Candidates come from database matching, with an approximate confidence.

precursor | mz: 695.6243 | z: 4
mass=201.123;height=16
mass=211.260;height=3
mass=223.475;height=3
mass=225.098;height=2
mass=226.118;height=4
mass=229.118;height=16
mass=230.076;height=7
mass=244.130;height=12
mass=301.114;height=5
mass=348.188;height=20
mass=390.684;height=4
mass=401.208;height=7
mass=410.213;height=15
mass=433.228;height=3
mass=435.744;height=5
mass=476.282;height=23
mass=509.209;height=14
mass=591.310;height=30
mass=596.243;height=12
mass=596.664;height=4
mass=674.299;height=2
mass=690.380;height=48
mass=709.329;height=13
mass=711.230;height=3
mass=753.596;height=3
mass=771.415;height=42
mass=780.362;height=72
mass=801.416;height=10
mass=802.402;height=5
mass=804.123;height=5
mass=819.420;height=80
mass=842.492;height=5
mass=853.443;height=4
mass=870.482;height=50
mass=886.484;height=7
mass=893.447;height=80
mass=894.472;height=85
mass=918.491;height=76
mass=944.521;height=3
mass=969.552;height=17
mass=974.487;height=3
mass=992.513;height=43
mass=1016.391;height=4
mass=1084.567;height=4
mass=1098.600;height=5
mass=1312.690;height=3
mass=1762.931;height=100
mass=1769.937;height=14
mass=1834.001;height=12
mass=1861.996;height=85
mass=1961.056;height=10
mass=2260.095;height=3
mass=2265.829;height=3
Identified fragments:
- y3, 348.188
- y4, 476.282
- y5, 591.310
- y6, 690.380
- y7, 819.420
- y7^2, 410.213
- y8, 918.491
- y16^2, 894.472
- y16^3, 596.664
- b3, 230.076
- b4, 301.114
- b6, 509.209
- b7, 596.243
- b8, 709.329
- b9, 780.362
- b9^2, 390.684
- b10, 893.447
- b11, 992.513
- b17^2, 853.443
- b18, 1762.931
- b19, 1861.996
- b20, 1961.056
- y2-NH3, 244.130
- y7-H2O, 801.416
- y7-NH3, 802.402
- y7-H2O^2, 401.208
- y16-H2O, 1769.937
- a19, 1834.001
- internal SL, 201.123
- internal HS, 225.098
- internal VE, 229.118
Call: DGGAAHSLALVPLRSPYGVVEVDKSNK [confident, 99%]
Modifications: none | Formula: C122H199N35O39 | Mass error: +0.6 ppm | Source protein: Putative nucleotidyl transferase (NVIE_004920, A0A060HN88) | Organism: Nitrososphaera viennensis | Stretches of unproven order: D1-G3, A5-H6, P12-Y17, S25-K27

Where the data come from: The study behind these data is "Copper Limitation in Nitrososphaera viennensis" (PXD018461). The sample originates from Nitrososphaera viennensis EN76. Recorded for this sample: strain: EN76; material: cells; treatment: copper limitation (TETA chelator); time: 13 days; extract: TRIzol protein extract. Protease: trypsin. Data acquired on Q Exactive Plus. Where isotope peaks gave a fragment's charge, it was converted to its singly charged m/z.